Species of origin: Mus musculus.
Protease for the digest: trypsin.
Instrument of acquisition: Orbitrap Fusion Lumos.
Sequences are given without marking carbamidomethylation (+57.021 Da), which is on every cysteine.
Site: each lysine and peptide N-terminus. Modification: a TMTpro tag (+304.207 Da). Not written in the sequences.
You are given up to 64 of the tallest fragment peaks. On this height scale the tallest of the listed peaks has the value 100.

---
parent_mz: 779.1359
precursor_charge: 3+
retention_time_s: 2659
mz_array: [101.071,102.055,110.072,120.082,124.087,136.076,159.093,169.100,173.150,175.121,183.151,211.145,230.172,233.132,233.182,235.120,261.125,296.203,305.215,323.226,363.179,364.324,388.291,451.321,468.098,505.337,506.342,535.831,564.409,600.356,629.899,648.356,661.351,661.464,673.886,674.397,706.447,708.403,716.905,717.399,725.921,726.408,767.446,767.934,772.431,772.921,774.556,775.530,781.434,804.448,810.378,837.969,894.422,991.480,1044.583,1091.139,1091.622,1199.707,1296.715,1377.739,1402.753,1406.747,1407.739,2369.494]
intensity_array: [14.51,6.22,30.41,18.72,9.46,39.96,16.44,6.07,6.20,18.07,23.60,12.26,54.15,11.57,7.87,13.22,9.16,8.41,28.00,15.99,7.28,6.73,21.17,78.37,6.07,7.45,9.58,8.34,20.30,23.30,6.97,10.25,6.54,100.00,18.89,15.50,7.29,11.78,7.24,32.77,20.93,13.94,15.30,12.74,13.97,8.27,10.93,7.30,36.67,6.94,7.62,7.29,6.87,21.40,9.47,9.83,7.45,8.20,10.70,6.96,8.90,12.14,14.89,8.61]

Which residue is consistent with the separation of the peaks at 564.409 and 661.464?
The spacing comes out at 97.055. That corresponds to proline (P), residue mass 97.053.

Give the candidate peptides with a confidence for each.
GKEFEFSQLPLK - 99%

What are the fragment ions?
661.464 y3, 451.321 y1, 781.434 b8^2, 717.399 b7^2, 305.215 whole tag, 600.356 b5^2, 564.409 y2, 673.886 b6^2, 120.082 imm. F, 101.071 imm. Q, 772.431 b8-H2O^2, 708.403 b7-H2O^2, 774.556 y4, 535.831 b4^2, 772.921 b8-NH3^2, 1199.707 b5, 837.969 b9^2, 102.055 imm. E

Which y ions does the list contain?
y1, y2, y3 and y4.

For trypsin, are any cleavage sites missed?
n = 1; after K2.